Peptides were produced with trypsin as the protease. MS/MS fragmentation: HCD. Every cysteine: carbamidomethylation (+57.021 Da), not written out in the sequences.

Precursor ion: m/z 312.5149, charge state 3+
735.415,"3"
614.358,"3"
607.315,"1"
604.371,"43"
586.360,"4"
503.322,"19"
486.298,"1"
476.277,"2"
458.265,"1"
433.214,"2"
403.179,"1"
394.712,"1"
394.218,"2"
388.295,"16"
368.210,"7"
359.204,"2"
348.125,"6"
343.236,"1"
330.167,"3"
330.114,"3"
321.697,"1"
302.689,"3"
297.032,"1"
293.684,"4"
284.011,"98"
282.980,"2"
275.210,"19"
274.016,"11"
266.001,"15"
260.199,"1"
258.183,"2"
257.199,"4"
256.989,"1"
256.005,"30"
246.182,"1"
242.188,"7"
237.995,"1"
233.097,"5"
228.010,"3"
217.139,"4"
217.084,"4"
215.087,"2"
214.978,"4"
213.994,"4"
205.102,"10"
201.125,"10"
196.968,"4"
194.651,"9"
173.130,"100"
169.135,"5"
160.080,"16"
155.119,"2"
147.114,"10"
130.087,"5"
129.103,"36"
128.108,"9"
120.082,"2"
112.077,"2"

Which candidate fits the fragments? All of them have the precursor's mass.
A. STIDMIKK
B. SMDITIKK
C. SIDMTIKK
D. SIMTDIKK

D, that is, SIMTDIKK.

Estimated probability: 0.99
Ion assignments: y1-H2O at 129.103, y1-NH3 at 130.087, y1 at 147.114, a2 at 173.130, y3++ at 194.651, b2 at 201.125, int(MT-CO) at 205.102, int(MT-H2O) at 215.087, int(TD) at 217.084, int(MT) at 233.097, int(IK) at 242.188, y2-H2O at 257.199, y2-NH3 at 258.183, y2 at 275.210, y5-H2O++ at 293.684, y5++ at 302.689, int(MTD-H2O) at 330.114, int(TDI) at 330.167, int(MTD) at 348.125, y6-H2O++ at 359.204, y6++ at 368.210, y3 at 388.295, b4 at 433.214, int(TDIK) at 458.265, y4-NH3 at 486.298, y4 at 503.322, y5-H2O at 586.360, y5 at 604.371, y6 at 735.415